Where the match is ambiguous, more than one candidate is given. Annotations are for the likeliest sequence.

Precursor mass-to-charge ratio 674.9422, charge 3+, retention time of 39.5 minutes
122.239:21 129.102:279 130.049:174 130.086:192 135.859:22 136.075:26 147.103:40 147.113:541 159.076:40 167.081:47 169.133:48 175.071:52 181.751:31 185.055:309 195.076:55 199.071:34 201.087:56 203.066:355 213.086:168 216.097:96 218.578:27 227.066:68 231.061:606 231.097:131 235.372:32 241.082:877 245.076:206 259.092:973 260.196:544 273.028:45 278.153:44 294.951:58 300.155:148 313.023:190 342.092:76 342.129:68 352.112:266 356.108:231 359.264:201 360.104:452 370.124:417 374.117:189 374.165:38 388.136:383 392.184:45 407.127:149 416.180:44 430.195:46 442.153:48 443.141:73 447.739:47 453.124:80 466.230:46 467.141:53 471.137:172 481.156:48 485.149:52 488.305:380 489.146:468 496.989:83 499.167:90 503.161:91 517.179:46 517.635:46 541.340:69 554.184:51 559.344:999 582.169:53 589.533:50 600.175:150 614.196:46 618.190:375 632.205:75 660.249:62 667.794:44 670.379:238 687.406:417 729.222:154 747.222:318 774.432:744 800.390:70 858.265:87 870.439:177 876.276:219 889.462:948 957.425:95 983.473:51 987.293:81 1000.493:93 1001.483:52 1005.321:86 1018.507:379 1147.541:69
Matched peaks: 147.113 y1 +K, 260.196 y2 +L, 359.264 y3 +V, 488.305 y4 +E, 559.344 y5 +A, 687.406 y6 +Q, 774.432 y7 +S, 889.462 y8 +D, 1018.507 y9 +E, 1147.541 y10 +E, 231.061 b2 +DD, 360.104 b3 +E, 489.146 b4 +E, 618.190 b5 +E, 747.222 b6 +E, 876.276 b7 +E, 1005.321 b8 +E, 129.102 y1-H2O, 130.086 y1-NH3, 541.340 y5-H2O, 670.379 y6-NH3, 1000.493 y9-H2O, 1001.483 y9-NH3, 342.092 b3-H2O, 471.137 b4-H2O, 600.175 b5-H2O, 729.222 b6-H2O, 858.265 b7-H2O, 987.293 b8-H2O, 203.066 a2, 201.087 int(AE), 216.097 int(SQ), 227.066 int(DE-H2O), 231.097 int(EE-CO), 241.082 int(EE-H2O), 245.076 int(DE), 259.092 int(EE), 300.155 int(AEV), 356.108 int(DEE-H2O), 370.124 int(EEE-H2O), 374.117 int(DEE), 388.136 int(EEE), 416.180 int(SQAE), 503.161 int(DEEE), 517.179 int(EEEE)
Peptide matches:
- DDEEEEEEEDSQAEVLK (secure)
Formula: C80H123N19O42
Precursor mass error: -1.2 ppm
Explained intensity: 80%
Protein match: Protein phosphatase 1 regulatory subunit 1B (PPP1R1B, Q9UD71)
Position in protein: 127-143
Residues whose order the peaks leave open: none

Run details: Sample species: Homo sapiens. Fragmentation method: HCD.